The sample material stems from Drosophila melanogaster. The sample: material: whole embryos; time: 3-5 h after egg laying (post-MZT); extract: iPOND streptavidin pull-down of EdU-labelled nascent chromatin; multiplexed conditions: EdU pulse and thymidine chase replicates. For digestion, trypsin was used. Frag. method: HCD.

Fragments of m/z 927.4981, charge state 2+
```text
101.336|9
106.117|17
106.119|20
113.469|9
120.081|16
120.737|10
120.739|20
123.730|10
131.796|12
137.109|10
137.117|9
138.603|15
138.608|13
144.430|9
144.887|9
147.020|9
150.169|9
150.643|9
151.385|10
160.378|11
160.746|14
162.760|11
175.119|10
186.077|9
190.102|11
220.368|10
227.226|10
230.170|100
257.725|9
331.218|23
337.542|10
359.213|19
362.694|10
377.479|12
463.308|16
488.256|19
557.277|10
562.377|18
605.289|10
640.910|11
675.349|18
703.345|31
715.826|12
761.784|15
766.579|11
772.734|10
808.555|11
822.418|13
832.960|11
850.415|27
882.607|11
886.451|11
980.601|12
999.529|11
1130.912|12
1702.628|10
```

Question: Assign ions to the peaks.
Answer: 230.170 [intact tag] | 703.345 [b4] | 850.415 [b5] | 331.218 [a1] | 359.213 [b1] | 488.256 [b2] | 562.377 [y3] | 675.349 [a4] | 120.081 [immonium F] | 463.308 [y2] | 822.418 [a5] | 557.277 [b3-H2O]

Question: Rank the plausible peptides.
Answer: [TMT6plex]-EESQFIVDDVSK[TMT6plex] [near certain]

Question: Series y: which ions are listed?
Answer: y2 and y3.

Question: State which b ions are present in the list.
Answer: b1, b2, b4 and b5.

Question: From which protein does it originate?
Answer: Dynein light chain Tctex-type (Dlc90F, Q94524), residues 6 to 17.

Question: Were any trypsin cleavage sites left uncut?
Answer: Missed cleavages: none.